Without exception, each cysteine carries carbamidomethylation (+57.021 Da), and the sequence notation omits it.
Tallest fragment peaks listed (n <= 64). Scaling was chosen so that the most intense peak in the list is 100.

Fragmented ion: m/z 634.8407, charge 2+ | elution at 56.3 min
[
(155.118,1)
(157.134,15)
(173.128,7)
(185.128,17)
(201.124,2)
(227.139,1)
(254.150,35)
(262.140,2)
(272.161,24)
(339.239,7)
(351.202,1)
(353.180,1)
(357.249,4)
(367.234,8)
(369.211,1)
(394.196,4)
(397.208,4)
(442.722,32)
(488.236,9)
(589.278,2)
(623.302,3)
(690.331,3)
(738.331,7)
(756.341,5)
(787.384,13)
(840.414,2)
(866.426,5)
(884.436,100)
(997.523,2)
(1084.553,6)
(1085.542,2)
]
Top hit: ALSIPPTTPEDK (high)
Mods: none; Chemical formula: C56H93N13O20; Calculated monoisotopic mass: 1267.6660 Da; Mass error: +0.7 ppm; Bond coverage: 8 of 11; Protein match: Vitellogenin (RvY_01073-1, A0A1D1UL42); Location: 1666-1677; Taxon: Ramazzottius varieornatus; Residues the ladder does not order: A1-L2, P9-E10, D11-K12
Peak annotations:
[
(155.118,1) unknown
(157.134,15) a(2)
(173.128,7) int LS-CO
(185.128,17) b(2)
(201.124,2) int LS
(227.139,1) unknown
(254.150,35) b(3)-H2O
(262.140,2) y(2)
(272.161,24) b(3)
(339.239,7) unknown
(351.202,1) unknown
(353.180,1) unknown
(357.249,4) unknown
(367.234,8) b(4)-H2O
(369.211,1) unknown
(394.196,4) y(7)^2
(397.208,4) int PPTT
(442.722,32) y(8)^2
(488.236,9) y(4)
(589.278,2) y(5)
(623.302,3) int PPTTPE
(690.331,3) y(6)
(738.331,7) unknown
(756.341,5) unknown
(787.384,13) y(7)
(840.414,2) unknown
(866.426,5) y(8)-H2O
(884.436,100) y(8)
(997.523,2) y(9)
(1084.553,6) y(10)
(1085.542,2) unknown
]

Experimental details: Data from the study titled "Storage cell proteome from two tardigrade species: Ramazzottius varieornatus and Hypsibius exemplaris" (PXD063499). Organisms in this study: Ramazzottius varieornatus and Hypsibius exemplaris. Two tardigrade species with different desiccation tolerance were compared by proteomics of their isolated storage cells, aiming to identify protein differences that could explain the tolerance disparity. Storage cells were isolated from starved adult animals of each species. Sample conditions: material: storage cells; treatment: starved 48 h. Protease used: trypsin. The peptide ions were fragmented by HCD; the mass spectrometer was Orbitrap Exploris 480.